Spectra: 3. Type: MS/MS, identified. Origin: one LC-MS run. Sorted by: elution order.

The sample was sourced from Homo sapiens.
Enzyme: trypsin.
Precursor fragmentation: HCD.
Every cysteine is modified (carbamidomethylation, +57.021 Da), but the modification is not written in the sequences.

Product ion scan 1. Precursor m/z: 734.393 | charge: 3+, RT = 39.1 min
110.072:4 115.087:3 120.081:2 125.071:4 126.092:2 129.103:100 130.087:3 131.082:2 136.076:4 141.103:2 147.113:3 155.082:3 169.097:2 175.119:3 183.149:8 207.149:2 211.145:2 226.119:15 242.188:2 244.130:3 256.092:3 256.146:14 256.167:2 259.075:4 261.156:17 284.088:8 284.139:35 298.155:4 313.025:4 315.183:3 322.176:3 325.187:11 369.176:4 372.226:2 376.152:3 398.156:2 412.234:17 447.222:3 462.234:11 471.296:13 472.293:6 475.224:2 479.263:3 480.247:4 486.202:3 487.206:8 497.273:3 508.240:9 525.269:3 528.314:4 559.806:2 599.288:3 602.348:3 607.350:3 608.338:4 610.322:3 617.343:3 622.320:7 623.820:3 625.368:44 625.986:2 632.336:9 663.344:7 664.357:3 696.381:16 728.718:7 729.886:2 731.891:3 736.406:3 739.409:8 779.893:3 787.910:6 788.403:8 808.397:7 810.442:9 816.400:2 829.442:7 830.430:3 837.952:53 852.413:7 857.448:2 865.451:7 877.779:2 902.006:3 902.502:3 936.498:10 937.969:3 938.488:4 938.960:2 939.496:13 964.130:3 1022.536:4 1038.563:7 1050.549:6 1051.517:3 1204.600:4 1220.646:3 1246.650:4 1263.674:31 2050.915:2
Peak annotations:
147.113 y_1
261.156 y_2
131.082 y_2^2+
471.296 y_4
528.314 y_5
625.368 y_6
739.409 y_7
810.442 y_8
939.496 y_9
1038.563 y_10
1263.674 y_12
632.336 y_12^2+
837.952 y_15^2+
902.006 y_16^2+
696.381 b_11^2+
731.891 b_12^2+
129.103 y_1-18
130.087 y_1-17
244.130 y_2-17
256.146 y_5-17^2+
608.338 y_6-17
1246.650 y_12-17
623.820 y_12-17^2+
829.442 y_15-17^2+
857.448 b_15-17^2+
728.718 p-17^3+
325.187 internal PQV
412.234 internal KPW
479.263 internal PGPLN
525.269 internal PQVEA
902.502 y_16^2+ isotope
Best candidate: (+42.01)-ENLKPWKPQVEANPGPLNK
Posterior probability: 0.99
Theoretical neutral mass: 2200.1641 Da

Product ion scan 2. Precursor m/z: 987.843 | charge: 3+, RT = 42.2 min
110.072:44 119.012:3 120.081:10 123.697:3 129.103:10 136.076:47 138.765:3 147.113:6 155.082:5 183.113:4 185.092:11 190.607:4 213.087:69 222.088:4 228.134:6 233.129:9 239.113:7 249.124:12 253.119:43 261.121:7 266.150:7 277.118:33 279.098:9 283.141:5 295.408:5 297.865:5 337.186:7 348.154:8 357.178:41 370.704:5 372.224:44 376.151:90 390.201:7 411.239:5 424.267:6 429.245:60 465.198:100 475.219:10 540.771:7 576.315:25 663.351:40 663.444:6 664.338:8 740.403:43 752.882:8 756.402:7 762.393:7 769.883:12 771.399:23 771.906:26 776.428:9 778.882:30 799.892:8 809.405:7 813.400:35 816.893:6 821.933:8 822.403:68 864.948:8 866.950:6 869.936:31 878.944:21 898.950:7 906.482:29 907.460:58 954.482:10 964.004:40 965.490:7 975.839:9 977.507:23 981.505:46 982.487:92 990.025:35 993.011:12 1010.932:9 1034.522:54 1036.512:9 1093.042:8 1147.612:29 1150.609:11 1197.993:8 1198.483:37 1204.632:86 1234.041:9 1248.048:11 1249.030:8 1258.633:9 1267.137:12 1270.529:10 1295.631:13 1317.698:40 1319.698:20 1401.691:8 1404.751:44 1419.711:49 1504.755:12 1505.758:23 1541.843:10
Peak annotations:
147.113 y_1
372.224 y_4
429.245 y_5
576.315 y_6
663.351 y_7
776.428 y_8
977.507 y_10
1034.522 y_11
1147.612 y_12
1204.632 y_13
1317.698 y_14
1404.751 y_15
771.399 y_16^2+
821.933 y_17^2+
990.025 y_21^2+
424.267 b_4
907.460 b_18^2+
964.004 b_19^2+
129.103 y_1-18
762.393 y_16-18^2+
965.490 b_9-17
813.400 b_16-18^2+
898.950 b_18-17^2+
981.505 p-18^3+
155.082 internal GP
228.134 internal NL
239.113 internal TH
266.150 internal PPA
283.141 internal GPGA
337.186 internal PPAA
110.072 Imm-H
120.081 Imm-F
771.906 y_16^2+ isotope
Best candidate: RPAVTSLPCPPAATHSLGLGSNLSFGPGAK via the M+1 peak
Posterior probability: 0.85
Competing matches: R(+0.98)PAVTSLPCPPAATHSLGLGSNLSFGPGAK - 0.05
Theoretical neutral mass: 2959.5338 Da; Source protein: Protein FAM90A12 (FAM90A12, A8MX19)

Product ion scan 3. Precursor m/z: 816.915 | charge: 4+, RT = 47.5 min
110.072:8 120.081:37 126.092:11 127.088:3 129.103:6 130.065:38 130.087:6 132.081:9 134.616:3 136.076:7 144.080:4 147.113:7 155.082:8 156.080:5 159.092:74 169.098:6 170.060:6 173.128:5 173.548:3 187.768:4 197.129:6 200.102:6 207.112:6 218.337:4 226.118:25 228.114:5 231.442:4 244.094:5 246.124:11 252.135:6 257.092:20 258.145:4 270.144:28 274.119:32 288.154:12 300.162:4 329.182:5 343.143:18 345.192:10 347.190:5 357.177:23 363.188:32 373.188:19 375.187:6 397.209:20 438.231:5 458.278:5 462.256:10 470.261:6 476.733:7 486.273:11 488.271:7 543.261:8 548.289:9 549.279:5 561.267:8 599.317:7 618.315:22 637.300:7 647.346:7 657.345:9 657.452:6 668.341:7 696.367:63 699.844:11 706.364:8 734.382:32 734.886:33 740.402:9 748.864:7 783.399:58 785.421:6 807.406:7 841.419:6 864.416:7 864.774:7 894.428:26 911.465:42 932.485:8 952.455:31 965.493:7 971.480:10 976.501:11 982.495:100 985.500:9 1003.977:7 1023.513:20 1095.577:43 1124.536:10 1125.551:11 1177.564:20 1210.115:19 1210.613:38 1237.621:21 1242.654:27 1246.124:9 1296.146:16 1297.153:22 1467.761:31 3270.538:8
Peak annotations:
147.113 y_1
363.188 y_3
462.256 y_4
599.317 y_5
300.162 y_5^2+
696.367 y_6
783.399 y_7
911.465 y_8
982.495 y_9
1095.577 y_10
548.289 y_10^2+
1242.654 y_11
657.345 y_12^2+
1467.761 y_14
734.382 y_14^2+
932.485 y_17^2+
1210.115 y_22^2+
1296.146 y_24^2+
274.119 b_2
561.267 b_5
129.103 y_1-18
130.087 y_1-17
258.145 y_2-18
894.428 y_8-17
343.143 b_3-18
543.261 b_5-18
246.124 a_2
127.088 internal PG-28
155.082 internal PG
169.098 internal AP
200.102 internal AQ
226.118 internal PGA
252.135 internal TAP-18
270.144 internal TAP
288.154 internal SSL
357.177 internal TAPS
373.188 internal PGAF
375.187 internal SSSL
397.209 internal PEK(+42.01)
486.273 internal PGAFL
110.072 Imm-H
120.081 Imm-F
126.092 Imm-K(ac)-17
159.092 Imm-W
734.886 y_14^2+ isotope
1210.613 y_22^2+ isotope
Best candidate: WSSSLLTAPSFHSPEK(+42.01)PGAFLAQSPHVSEK
Posterior probability: 0.99
Theoretical neutral mass: 3263.6251 Da; Source protein: Protein FAM90A1 (FAM90A1, Q86YD7)